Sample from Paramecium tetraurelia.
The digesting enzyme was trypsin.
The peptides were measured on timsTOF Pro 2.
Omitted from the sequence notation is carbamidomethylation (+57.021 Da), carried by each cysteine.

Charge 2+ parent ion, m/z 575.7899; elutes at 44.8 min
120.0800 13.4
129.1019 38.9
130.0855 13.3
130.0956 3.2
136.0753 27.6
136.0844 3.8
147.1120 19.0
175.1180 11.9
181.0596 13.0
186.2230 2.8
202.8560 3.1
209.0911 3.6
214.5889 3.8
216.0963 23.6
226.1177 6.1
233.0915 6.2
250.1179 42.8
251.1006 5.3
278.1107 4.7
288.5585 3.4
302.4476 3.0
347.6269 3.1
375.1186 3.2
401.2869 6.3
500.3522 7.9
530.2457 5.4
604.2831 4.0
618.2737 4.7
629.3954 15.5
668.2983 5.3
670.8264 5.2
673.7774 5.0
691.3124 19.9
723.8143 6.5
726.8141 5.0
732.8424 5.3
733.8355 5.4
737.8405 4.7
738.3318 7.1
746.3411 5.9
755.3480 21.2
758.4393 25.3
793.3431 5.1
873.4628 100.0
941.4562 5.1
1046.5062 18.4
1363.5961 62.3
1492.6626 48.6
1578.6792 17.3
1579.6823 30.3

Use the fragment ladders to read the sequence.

The precursor sits at m/z 575.7899 with charge 2+, so the neutral mass is 1149.565 Da.

y ions: C-terminus first, starting mass water plus a proton (19.018):
y1 175.1180: +156.1002 = R
y3 401.2869: +226.1689 = a mass that would fit L/I + L/I
y4 500.3522: +99.0653 = V
y5 629.3954: +129.0432 = E
y6 758.4393: +129.0439 = E
y7 873.4628: +115.0235 = D
From the final y ion to the full peptide (MH+): 277.11 = possibly N + Y (order not shown)

The steps fix <gap 277.11>DEEV<gap 226.1689>R, where a mass stands for residues that they leave open.

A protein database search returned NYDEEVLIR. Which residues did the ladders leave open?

277.11 Da is NY, whose residues add up to 277.106.
226.1689 Da is LI, whose residues add up to 226.168.
Its calculated mass is 1149.567 Da, and the precursor gives 1149.565.

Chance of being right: 99%
Peak annotations: 136.0753: imm. Y | 175.1180: y(1) | 250.1179: a(2) | 278.1107: b(2) | 401.2869: y(3) | 500.3522: y(4) | 629.3954: y(5) | 758.4393: y(6) | 873.4628: y(7)